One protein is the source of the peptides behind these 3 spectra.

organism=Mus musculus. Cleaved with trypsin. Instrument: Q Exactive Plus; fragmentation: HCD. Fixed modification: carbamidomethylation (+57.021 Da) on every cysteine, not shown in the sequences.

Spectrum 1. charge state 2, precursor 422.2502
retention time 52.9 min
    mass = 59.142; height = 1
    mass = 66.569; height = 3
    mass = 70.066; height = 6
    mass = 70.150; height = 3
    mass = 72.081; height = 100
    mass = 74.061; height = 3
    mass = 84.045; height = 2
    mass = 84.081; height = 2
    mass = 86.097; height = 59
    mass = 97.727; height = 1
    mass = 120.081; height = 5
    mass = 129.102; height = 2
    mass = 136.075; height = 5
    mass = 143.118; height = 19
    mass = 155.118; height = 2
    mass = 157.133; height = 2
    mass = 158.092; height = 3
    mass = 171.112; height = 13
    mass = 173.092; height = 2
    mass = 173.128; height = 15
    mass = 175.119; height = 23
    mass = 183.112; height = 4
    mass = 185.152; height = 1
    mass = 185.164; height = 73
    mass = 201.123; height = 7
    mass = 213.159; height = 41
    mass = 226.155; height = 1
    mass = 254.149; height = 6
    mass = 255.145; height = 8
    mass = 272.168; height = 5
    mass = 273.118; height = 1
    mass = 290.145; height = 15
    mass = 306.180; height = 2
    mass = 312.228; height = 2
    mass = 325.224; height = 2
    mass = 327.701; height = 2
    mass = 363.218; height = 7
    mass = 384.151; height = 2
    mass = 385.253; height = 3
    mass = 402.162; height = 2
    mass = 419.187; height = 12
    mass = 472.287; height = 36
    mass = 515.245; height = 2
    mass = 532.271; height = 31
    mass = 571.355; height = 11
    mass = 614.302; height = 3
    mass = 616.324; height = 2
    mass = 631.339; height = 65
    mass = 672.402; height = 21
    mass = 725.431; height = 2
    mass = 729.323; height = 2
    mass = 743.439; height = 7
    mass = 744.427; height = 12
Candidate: VLVLEDR (99%)
Interpreted peaks:
imm V: 72.081
imm E-H2O: 84.045
imm L/I: 86.097
y1-NH3: 158.092
y1: 175.119
a2: 185.164
b2: 213.159
y2-NH3: 273.118
y2: 290.145
b3: 312.228
y3-NH3: 402.162
y3: 419.187
y4-NH3: 515.245
y4: 532.271
y5: 631.339
y6: 744.427

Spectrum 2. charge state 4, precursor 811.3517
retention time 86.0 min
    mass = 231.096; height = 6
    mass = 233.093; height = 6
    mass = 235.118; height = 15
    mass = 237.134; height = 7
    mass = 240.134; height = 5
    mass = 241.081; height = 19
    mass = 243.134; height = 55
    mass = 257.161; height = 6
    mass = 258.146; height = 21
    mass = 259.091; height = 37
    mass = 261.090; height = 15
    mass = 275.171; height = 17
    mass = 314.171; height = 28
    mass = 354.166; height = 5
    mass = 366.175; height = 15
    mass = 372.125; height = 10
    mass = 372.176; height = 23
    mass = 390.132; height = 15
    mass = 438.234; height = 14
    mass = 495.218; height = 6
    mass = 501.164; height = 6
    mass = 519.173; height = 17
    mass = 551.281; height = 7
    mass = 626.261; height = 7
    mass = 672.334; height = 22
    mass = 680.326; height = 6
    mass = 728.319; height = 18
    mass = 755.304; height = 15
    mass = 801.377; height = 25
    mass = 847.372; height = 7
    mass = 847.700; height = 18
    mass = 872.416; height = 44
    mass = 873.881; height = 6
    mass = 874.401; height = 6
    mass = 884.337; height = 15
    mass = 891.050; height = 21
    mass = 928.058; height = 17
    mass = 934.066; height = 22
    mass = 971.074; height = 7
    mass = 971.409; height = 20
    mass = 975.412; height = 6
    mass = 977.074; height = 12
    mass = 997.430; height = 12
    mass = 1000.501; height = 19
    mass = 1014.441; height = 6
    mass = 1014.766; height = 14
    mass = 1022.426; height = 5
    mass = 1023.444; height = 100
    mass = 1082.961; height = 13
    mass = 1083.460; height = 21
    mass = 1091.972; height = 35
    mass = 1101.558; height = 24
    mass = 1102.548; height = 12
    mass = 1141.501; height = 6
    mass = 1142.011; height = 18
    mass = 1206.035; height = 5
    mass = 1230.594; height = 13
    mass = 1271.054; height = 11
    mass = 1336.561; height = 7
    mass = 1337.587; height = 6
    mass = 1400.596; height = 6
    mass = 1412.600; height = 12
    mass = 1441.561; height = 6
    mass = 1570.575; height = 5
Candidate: AELEEMEEVHPSDEEEEETKAESFYQK (99%)
Interpreted peaks:
int(ET): 231.096
int(EM-CO): 233.093
int(HP): 235.118
int(VH): 237.134
int(EE-H2O): 241.081
int(EL): 243.134
y2-H2O: 257.161
y2-NH3: 258.146
int(EE): 259.091
int(EM): 261.090
y2: 275.171
b3: 314.171
int(ELE-H2O): 354.166
int(EVH): 366.175
int(ELE): 372.176
int(EEM): 390.132
y3: 438.234
int(EEVH): 495.218
int(EEME): 519.173
y9++: 551.281
y5: 672.334
y11++: 680.326
y18+++: 728.319
y6: 801.377
y21+++: 847.372
y21+++ 13C: 847.700
y7: 872.416
y14++: 873.881
y22+++: 891.050
y23+++: 934.066
y24+++: 977.074
y8: 1000.501
y17-H2O++: 1014.441
y25+++: 1014.766
y17++: 1023.444
y18-H2O++: 1082.961
y18-NH3++: 1083.460
y18++: 1091.972
y9: 1101.558
y19++: 1141.501
y20++: 1206.035
y10: 1230.594
y23++: 1400.596

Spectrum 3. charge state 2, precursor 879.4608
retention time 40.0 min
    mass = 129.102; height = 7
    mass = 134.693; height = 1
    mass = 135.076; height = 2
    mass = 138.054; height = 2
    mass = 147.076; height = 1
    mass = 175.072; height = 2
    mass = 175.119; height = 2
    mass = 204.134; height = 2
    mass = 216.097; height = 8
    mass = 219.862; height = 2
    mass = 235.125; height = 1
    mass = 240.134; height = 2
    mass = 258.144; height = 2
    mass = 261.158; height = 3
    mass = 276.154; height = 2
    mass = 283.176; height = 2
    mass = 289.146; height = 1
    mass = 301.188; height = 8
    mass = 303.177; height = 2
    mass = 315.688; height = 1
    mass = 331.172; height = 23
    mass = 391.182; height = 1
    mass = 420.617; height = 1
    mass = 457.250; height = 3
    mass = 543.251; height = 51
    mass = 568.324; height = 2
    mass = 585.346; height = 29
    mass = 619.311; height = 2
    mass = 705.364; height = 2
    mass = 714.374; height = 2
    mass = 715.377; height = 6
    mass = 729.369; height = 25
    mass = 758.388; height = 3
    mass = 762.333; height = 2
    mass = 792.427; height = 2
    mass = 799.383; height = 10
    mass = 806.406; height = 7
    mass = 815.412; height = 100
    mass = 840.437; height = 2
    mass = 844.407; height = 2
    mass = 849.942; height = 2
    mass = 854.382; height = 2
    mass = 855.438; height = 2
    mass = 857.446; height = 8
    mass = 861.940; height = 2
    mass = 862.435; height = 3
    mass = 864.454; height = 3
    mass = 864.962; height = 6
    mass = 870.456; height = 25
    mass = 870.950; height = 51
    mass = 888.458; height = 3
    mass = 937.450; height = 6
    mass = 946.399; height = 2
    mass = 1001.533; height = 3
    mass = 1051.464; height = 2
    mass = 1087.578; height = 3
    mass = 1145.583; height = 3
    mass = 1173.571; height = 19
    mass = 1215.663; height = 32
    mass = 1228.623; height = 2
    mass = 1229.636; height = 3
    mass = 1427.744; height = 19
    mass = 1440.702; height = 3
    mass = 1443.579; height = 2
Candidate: SSRPDTLLSSEQRPGK (99%)
Interpreted peaks:
y1-H2O: 129.102
a2: 147.076
b2: 175.072
y2: 204.134
y3-H2O: 283.176
y3: 301.188
a3: 303.177
b3: 331.172
b5: 543.251
y5-NH3: 568.324
y5: 585.346
y13-H2O++: 705.364
y13++: 714.374
b13++: 729.369
y14++: 792.427
b15++: 806.406
b8: 870.456
prec-NH3++: 870.950
y8: 888.458
y9: 1001.533
a11: 1145.583
b11: 1173.571
y11: 1215.663
y13: 1427.744
b13-NH3: 1440.702

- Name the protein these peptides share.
  Microtubule-associated protein 1A (Map1a, Q9QYR6).